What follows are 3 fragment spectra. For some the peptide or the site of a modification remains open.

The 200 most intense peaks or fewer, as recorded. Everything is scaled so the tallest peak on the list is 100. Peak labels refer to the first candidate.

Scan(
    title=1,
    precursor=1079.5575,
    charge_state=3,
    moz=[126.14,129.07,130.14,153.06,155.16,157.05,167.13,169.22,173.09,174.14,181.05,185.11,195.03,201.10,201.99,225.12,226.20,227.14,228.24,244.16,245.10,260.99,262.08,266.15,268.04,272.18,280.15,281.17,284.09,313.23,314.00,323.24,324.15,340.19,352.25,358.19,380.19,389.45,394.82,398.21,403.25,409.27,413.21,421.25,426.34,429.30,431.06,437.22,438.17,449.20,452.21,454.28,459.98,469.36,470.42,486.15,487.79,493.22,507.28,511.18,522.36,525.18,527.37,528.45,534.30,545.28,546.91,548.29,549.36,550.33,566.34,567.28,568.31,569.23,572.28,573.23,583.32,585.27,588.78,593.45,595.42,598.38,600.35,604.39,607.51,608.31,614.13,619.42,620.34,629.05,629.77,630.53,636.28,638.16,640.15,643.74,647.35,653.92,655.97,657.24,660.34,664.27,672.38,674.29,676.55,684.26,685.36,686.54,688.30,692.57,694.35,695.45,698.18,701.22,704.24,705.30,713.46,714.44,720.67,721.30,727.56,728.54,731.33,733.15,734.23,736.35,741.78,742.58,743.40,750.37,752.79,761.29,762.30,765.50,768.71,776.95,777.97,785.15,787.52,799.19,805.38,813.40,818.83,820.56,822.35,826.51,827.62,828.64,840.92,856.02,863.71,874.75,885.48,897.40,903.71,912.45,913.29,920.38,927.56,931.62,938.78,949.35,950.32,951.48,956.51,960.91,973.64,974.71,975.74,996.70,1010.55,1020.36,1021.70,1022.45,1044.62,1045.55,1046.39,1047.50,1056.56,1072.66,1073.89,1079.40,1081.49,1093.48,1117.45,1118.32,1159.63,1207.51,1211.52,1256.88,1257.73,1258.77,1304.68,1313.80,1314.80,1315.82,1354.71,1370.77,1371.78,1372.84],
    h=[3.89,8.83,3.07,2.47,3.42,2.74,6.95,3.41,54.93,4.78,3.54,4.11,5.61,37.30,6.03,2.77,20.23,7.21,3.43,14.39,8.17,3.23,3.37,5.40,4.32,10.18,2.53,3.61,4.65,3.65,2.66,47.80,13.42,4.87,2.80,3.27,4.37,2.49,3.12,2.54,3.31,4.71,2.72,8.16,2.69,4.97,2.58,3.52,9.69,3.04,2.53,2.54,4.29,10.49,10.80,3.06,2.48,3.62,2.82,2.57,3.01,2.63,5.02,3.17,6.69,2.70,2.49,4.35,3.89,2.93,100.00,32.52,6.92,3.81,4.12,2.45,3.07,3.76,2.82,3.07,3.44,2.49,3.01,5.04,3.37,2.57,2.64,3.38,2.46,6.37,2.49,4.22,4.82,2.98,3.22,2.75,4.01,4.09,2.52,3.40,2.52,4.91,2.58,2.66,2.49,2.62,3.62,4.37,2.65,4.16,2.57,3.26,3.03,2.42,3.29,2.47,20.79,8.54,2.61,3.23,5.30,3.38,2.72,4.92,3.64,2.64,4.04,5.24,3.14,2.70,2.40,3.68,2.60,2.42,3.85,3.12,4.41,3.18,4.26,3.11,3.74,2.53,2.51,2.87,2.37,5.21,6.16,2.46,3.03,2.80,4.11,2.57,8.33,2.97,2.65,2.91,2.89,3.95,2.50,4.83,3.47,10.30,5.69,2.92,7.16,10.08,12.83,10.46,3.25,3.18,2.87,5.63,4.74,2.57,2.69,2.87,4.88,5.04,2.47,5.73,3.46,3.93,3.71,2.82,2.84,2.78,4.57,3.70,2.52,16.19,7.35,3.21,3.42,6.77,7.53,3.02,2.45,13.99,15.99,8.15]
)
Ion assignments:
129.07	y(1)-H2O
226.20	y(2)-H2O
244.16	y(2)
469.36	y(4)
566.34	y(5)
567.28	y(5) isotope
713.46	y(6)
826.51	y(7)
885.48	y(26)-H2O+++ or y(26)-NH3+++
973.64	y(8)
1072.66	y(9)
1256.88	y(11)
1257.73	y(11) isotope
1313.80	y(12)
1370.77	y(13)
1371.78	b(13)
1372.84	b(13) isotope
Suggested sequence: IPK[+42.0106]PST[+79.9663]PPGSSCPPGNILGGPSVFIFPPKPK picked at isotope +1, low, 40%; else [+42.0106]-IPKPS[+79.9663]TPPGSSCPPGNILGGPSVFIFPPKPK picked at isotope +1, very low, 20%; else IPK[+42.0106]PS[+79.9663]TPPGSSCPPGNILGGPSVFIFPPKPK picked at isotope +1, very low, 10%; else IPK[+42.0106]PSTPPGSS[+79.9663]CPPGNILGGPSVFIFPPKPK picked at isotope +1, very low, 10%
Positional isomers that this scan does not fully resolve.

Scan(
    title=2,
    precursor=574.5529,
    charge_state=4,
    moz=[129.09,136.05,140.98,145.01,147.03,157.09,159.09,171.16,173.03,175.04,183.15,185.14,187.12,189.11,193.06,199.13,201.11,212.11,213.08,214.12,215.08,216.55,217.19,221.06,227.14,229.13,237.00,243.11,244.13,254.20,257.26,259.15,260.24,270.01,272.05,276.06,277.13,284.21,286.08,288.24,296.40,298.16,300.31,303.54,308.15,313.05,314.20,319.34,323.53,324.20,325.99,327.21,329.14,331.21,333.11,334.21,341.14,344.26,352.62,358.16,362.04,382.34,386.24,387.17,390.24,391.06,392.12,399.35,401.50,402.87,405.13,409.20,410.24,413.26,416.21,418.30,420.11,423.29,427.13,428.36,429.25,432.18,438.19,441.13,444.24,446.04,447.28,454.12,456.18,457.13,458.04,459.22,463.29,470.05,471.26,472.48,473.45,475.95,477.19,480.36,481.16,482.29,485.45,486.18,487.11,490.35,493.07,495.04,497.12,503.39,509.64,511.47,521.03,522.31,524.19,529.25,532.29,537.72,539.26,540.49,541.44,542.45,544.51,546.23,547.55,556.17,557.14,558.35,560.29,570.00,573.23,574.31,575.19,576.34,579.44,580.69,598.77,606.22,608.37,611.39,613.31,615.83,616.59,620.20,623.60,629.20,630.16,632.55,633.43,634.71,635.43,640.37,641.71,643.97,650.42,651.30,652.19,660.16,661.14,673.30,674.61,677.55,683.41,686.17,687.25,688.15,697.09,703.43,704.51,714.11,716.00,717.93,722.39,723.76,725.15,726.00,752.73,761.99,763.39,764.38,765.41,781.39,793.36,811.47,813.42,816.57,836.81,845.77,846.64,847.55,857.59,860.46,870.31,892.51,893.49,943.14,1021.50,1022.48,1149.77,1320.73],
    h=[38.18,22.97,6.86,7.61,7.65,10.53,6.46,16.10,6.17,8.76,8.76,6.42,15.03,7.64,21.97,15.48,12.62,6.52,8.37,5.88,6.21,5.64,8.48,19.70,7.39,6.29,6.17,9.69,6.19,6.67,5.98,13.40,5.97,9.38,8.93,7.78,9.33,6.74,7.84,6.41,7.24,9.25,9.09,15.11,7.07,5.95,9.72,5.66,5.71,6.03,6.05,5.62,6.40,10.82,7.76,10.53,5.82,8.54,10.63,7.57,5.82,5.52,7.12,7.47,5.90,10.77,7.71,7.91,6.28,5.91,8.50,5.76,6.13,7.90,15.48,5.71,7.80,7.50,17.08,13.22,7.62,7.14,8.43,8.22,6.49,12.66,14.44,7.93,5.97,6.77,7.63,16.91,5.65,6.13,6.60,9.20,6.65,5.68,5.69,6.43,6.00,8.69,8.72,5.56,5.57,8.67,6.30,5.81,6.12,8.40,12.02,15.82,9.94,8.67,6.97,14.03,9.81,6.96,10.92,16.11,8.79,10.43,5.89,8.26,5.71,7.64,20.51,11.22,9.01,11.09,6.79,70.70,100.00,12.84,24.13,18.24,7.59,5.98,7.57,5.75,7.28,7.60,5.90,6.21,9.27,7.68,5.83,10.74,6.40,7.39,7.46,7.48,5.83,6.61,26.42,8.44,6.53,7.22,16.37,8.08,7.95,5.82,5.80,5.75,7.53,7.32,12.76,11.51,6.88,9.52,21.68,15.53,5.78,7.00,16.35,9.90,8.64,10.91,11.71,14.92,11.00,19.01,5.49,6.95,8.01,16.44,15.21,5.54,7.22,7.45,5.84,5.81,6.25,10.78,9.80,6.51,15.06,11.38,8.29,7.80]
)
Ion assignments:
129.09	y(1)-H2O
136.05	imm(Y)
147.03	y(1)
187.12	b(2)
300.31	b(3)
416.21	y(3)
511.47	y(8)++
579.44	y(4)
650.42	y(5)
651.30	y(5) isotope
763.39	y(6)
892.51	y(7)
1021.50	y(8)
1022.48	y(8) isotope
1149.77	y(9)
Suggested sequence: ADLEM[+15.9949]QIESLKEELAYLRK, high, 99%

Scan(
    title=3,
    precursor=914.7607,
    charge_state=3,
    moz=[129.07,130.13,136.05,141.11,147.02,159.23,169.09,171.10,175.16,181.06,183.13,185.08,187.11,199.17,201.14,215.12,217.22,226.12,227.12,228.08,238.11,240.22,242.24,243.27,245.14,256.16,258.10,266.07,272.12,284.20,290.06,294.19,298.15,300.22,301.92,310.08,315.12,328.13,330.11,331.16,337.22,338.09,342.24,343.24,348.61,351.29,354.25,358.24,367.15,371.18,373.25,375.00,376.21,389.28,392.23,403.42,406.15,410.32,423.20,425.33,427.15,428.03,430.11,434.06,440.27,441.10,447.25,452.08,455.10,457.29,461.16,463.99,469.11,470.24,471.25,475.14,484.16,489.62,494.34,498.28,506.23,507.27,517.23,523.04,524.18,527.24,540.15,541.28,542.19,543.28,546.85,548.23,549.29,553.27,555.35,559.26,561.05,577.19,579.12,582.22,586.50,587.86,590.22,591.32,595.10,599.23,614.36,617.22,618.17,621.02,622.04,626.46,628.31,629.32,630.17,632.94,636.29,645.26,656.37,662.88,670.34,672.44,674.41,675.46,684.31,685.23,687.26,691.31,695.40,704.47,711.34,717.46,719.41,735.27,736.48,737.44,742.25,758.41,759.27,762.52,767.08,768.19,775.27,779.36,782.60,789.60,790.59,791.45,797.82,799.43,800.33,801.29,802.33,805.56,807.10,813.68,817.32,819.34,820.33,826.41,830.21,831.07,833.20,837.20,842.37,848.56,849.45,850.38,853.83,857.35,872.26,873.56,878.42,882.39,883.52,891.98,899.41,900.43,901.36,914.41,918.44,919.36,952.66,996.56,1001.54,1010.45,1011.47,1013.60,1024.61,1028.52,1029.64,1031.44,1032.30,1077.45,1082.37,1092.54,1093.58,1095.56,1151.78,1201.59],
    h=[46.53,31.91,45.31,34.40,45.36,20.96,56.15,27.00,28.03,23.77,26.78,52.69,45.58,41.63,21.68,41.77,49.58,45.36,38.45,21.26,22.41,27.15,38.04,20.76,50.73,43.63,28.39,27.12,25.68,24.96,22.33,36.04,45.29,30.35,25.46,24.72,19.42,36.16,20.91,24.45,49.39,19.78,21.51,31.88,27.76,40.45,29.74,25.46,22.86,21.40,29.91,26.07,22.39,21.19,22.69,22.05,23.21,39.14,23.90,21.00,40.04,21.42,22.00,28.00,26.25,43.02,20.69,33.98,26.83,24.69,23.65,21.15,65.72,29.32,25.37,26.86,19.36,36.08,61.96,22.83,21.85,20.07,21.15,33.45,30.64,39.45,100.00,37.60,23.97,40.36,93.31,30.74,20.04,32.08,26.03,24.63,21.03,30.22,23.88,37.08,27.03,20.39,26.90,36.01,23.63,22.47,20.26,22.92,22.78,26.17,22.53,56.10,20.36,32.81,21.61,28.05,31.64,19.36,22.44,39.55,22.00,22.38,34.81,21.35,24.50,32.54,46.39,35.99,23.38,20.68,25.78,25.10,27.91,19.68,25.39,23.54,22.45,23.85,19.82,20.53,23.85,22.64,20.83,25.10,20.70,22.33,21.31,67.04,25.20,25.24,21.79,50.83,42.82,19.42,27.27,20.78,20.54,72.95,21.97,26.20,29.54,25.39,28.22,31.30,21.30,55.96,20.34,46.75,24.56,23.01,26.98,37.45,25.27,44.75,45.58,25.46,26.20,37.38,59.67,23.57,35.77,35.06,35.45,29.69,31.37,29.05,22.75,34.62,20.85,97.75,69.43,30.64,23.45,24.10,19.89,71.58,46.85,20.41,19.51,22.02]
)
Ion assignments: -
Suggested sequence: no reliable match

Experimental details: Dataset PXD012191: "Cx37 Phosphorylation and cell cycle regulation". Biological source: Mus musculus. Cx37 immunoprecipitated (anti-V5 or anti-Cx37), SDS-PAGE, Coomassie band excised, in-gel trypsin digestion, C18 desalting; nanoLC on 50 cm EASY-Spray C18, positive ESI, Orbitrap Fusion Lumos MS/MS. These spectra were measured on Orbitrap Fusion Lumos. Fragment m/z values are accurate only to about 0.5.